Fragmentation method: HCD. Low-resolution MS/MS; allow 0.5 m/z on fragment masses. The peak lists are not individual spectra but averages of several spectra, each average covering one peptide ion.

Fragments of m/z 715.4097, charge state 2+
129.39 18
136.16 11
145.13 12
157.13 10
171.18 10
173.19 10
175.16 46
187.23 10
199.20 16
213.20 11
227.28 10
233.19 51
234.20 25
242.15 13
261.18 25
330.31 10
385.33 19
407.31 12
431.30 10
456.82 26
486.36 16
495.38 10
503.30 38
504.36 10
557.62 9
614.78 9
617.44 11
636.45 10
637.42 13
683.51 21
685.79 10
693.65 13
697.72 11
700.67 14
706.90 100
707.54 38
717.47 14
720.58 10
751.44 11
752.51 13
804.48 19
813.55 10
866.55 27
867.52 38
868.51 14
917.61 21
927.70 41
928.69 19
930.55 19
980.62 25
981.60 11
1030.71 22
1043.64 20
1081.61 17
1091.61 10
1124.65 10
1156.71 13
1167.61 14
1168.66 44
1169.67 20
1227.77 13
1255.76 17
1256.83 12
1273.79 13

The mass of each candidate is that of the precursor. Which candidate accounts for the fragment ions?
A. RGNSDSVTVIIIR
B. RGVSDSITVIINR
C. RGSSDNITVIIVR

C, sequence RGSSDNITVIIVR.

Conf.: very high
Assigned peaks:
* 157.13 = y1-H2O
* 175.16 = y1
* 407.31 = y7²⁺ or b8-H2O²⁺
* 486.36 = b5-NH3
* 503.30 = b5
* 504.36 = b5+i
* 617.44 = b6
* 637.42 = y12²⁺
* 683.51 = y6-NH3
* 700.67 = y6
* 706.90 = prec-H2O²⁺
* 813.55 = y7 or b8-H2O
* 927.70 = y8
* 928.69 = y8+i
* 930.55 = b9
* 1043.64 = b10
* 1156.71 = b11
* 1227.77 = a12
* 1255.76 = b12
* 1256.83 = b12+i
* 1273.79 = y12